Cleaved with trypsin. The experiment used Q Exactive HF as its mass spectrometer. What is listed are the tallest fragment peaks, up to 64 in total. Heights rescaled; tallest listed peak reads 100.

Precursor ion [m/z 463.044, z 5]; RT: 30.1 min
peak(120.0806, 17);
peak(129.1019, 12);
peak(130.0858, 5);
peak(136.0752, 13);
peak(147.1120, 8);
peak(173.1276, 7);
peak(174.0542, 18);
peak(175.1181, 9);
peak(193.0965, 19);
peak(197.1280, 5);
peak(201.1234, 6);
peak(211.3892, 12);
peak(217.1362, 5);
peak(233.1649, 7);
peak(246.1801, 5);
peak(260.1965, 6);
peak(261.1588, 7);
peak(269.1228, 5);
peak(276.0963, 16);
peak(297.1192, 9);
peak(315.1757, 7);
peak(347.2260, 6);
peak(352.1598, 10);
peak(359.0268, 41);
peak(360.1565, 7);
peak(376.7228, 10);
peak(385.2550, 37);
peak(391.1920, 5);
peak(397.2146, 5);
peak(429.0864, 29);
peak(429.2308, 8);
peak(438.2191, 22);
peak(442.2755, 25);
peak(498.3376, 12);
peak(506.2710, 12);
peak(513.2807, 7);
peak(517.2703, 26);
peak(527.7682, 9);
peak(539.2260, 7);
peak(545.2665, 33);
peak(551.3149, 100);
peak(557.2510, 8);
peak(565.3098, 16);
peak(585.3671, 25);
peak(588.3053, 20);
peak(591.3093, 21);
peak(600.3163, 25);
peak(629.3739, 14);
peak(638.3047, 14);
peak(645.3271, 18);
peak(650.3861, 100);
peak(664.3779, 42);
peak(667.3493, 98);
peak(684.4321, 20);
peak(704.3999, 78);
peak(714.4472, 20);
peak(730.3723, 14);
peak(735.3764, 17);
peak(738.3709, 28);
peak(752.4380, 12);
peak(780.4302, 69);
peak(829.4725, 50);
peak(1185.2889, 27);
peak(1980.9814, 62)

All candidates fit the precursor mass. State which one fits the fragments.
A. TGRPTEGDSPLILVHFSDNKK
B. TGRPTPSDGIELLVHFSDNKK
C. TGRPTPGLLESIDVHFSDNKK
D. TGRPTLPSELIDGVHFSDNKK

C = TGRPTPGLLESIDVHFSDNKK. Counting the matched b and y ions gives 7 for A, 7 for B, 11 for C and 7 for D.

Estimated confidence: confident, 99%
Peak identities:
y1	147.1120
y5	591.3093
y6	738.3709
y7++	438.2191
y9++	545.2665
y11++	645.3271
y16+++	600.3163
b3	315.1757
b5	513.2807
b7	667.3493
b8	780.4302
y1-H2O	129.1019
y1-NH3	130.0858
a8	752.4380
int. DVH	352.1598
immonium F	120.0806